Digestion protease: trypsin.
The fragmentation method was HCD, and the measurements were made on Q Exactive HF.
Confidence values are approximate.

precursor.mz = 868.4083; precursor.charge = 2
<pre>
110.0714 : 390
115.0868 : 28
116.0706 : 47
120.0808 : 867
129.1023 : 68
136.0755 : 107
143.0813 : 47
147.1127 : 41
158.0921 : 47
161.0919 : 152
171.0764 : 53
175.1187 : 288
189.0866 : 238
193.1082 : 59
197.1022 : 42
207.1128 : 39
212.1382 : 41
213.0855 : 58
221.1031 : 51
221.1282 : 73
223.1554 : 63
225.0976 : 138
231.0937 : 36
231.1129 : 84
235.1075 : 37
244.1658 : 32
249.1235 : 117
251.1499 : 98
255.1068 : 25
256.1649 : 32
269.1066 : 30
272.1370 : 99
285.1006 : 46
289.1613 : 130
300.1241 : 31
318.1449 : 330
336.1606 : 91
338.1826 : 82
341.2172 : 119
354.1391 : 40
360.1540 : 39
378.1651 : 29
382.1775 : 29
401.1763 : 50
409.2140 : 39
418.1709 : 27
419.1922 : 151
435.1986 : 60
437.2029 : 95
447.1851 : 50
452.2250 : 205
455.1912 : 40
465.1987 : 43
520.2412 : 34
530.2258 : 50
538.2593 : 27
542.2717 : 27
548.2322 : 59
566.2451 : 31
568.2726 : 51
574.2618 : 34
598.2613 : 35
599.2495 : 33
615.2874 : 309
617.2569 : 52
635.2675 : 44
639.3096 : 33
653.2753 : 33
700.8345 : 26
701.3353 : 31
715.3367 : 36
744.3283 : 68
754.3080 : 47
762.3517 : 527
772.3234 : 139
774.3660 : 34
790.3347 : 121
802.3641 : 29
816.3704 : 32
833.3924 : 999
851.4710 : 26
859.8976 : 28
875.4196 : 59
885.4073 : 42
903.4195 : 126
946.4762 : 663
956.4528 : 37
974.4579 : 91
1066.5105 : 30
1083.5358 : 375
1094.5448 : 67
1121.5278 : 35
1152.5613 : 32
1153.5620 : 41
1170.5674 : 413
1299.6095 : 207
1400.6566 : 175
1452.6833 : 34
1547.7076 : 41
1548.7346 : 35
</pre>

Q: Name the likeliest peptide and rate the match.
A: TSFTESHLAFYYNR 99%

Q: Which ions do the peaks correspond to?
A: y1 at 175.12 | y2 at 289.16 | y3 at 452.23 | y4 at 615.29 | y5 at 762.35 | y6 at 833.39 | y7 at 946.48 | y8 at 1083.54 | y8^2 at 542.27 | y9 at 1170.57 | y10 at 1299.61 | y11 at 1400.66 | y11^2 at 700.83 | y12^2 at 774.37 | b2 at 189.09 | b4 at 437.20 | b5 at 566.25 | b6 at 653.28 | b7 at 790.33 | b8 at 903.42 | b9 at 974.46 | b10 at 1121.53 | y1-NH3 at 158.09 | y2-NH3 at 272.14 | y3-NH3 at 435.20 | y4-NH3 at 598.26 | y6-NH3 at 816.37 | y8-NH3 at 1066.51 | y9-H2O at 1152.56 | b2-H2O at 171.08 | b3-H2O at 318.14 | b4-H2O at 419.19 | b5-H2O at 548.23 | b6-H2O at 635.27 | b7-H2O at 772.32 | b8-H2O at 885.41 | b9-H2O at 956.45 | a2 at 161.09 | a8 at 875.42 | prec-NH3^2 at 859.90 | int. SH-CO at 197.10 | int. SF-CO at 207.11 | int. FT-CO at 221.13 | int. HL-CO at 223.16 | int. SH at 225.10 | int. FT-H2O at 231.11 | int. SF at 235.11 | int. FT at 249.12 | int. HL at 251.15 | int. SHL at 338.18 | int. ESH at 354.14 | int. FTE-H2O at 360.15 | int. FTE at 378.17 | int. AFY at 382.18 | int. TESH at 455.19 | int. SFTE at 465.20 | immonium H at 110.07 | immonium F at 120.08 | immonium Y at 136.08 | y11^2 iso1 at 701.34 | y9-H2O iso1 at 1153.56

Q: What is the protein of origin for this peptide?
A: Uncharacterized protein (PCOR1329_LOCUS27481, A0ABN9S8H7, Prorocentrum cordatum), residues 47 to 60.

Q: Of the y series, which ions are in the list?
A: y1, y2, y3, y4, y5, y6, y7, y8, y9, y10, y11 and y12.

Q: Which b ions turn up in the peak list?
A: b2, b4, b5, b6, b7, b8, b9 and b10.